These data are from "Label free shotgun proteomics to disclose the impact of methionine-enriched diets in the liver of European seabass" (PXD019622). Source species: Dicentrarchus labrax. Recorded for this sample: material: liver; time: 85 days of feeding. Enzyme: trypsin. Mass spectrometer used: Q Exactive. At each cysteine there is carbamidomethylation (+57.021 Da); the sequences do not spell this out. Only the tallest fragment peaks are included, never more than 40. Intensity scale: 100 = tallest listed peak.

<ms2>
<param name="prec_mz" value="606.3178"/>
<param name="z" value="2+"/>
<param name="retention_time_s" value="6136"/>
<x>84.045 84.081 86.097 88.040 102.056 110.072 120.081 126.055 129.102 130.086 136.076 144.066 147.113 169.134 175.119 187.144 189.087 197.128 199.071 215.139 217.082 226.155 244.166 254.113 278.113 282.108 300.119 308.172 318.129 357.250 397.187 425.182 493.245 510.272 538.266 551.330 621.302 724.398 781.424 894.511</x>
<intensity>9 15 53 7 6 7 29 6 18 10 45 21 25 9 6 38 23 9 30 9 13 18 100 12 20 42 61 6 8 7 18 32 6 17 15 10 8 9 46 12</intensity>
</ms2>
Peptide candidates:
1. DTTLGGYFIPK: 0.99
Matched intensity: 76%
Backbone bonds with an ion: 7 of 10
Neutral mass: 1210.621 Da
Peak annotations: y2 = 244.166 | b3-H2O = 300.119 | L/I immonium = 86.097 | y7 = 781.424 | Y immonium = 136.076 | internal TL-CO = 187.144 | internal GGYF = 425.182 | b2-H2O = 199.071 | F immonium = 120.081 | y1 = 147.113 | a2 = 189.087 | internal GGY = 278.113 | y2-H2O = 226.155 | y1-H2O = 129.102 | K-NH3 immonium = 84.081 | b2 = 217.082 | y8 = 894.511 | y1-NH3 = 130.086 | internal TL = 215.139 | internal TL-H2O = 197.128 | y6 = 724.398 | b3 = 318.129 | y3 = 357.250 | a1 = 88.040